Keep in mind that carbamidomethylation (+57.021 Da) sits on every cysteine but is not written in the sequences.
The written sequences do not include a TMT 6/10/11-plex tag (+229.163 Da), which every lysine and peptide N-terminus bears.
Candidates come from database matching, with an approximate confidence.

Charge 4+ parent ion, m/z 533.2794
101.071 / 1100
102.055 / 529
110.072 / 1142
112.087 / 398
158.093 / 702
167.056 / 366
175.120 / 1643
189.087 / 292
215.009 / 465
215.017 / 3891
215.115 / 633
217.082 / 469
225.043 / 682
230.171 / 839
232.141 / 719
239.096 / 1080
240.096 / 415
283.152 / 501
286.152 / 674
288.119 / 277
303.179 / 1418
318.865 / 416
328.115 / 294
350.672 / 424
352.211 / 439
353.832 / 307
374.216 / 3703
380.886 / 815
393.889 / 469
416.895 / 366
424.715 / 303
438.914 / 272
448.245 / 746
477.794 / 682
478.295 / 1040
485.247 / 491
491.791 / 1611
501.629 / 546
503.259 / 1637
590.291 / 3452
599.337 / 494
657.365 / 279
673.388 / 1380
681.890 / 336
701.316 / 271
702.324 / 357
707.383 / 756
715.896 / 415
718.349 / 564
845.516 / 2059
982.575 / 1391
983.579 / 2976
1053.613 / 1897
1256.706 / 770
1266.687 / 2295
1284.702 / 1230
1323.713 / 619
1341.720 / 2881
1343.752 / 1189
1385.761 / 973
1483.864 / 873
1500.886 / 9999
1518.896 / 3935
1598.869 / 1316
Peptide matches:
- EKEHASGSGAQSEAAGR	high, 99%
Monoisotopic mass: 2129.0867 Da
Explained intensity: 49%
Bond coverage: 14 of 16
From protein: Nuclear mitotic apparatus protein 1 (NUMA1, Q14980)
Location: 1098-1114
Order taken from the database: E1-E3
Peak labels: [(175.120, "y1"), (232.141, "y2"), (303.179, "y3"), (374.216, "y4"), (503.259, "y5"), (590.291, "y6"), (718.349, "y7"), (845.516, "b3"), (982.575, "b4"), (491.791, "b4²⁺"), (1053.613, "b5"), (380.886, "b6³⁺"), (599.337, "b7²⁺"), (1284.702, "b8"), (1341.720, "b9"), (158.093, "y1-NH3"), (215.115, "y2-NH3"), (286.152, "y3-NH3"), (485.247, "y5-H2O"), (350.672, "y7-H2O²⁺"), (1266.687, "b8-H2O"), (1323.713, "b9-H2O"), (1256.706, "a8"), (189.087, "int(SE-CO)"), (217.082, "int(SE)"), (288.119, "int(SEA)"), (101.071, "Imm-Q"), (102.055, "Imm-E"), (110.072, "Imm-H"), (112.087, "Imm-R-NH3"), (230.171, "tag ion")]

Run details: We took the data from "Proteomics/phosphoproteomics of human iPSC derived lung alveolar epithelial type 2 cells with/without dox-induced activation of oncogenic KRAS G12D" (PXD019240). This one is from Homo sapiens. Protein cleavage by trypsin. Which instrument? Q Exactive HF-X. Peaks come from MaxQuant's processed lists, in which most multiply charged fragments are given as 1+.